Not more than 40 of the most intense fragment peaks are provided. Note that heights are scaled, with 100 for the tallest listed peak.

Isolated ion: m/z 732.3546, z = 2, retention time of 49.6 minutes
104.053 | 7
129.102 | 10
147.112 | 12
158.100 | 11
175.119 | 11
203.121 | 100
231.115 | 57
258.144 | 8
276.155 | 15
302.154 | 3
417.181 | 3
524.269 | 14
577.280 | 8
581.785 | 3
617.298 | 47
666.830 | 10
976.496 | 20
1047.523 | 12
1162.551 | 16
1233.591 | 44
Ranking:
1. MVADAGDKVTAEEK 99%
Modified residues: none; Formula: C60H102N16O24S; Theoretical neutral mass: 1462.6974 Da; Error: -1.9 ppm; Explained intensity: 95%; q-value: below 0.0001; Source protein: Chaperone protein DnaK (dnaK, Q88DU2); Position in protein: 549-562; Species: Pseudomonas putida; Precursor neutral mass: 1462.695 Da
Annotation: y1 = 147.112, y2 = 276.155, y5 = 577.280, y9 = 976.496, y10 = 1047.523, y10^2+ = 524.269, y11 = 1162.551, y11^2+ = 581.785, y12 = 1233.591, y12^2+ = 617.298, y13^2+ = 666.830, b2 = 231.115, b3 = 302.154, b4 = 417.181, y1-H2O = 129.102, y2-H2O = 258.144, a2 = 203.121, immonium M = 104.053

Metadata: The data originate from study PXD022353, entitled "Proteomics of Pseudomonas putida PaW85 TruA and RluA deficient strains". The biological source of the sample is Pseudomonas putida KT2440. The protease used was trypsin. Analysis was carried out on LTQ Orbitrap XL.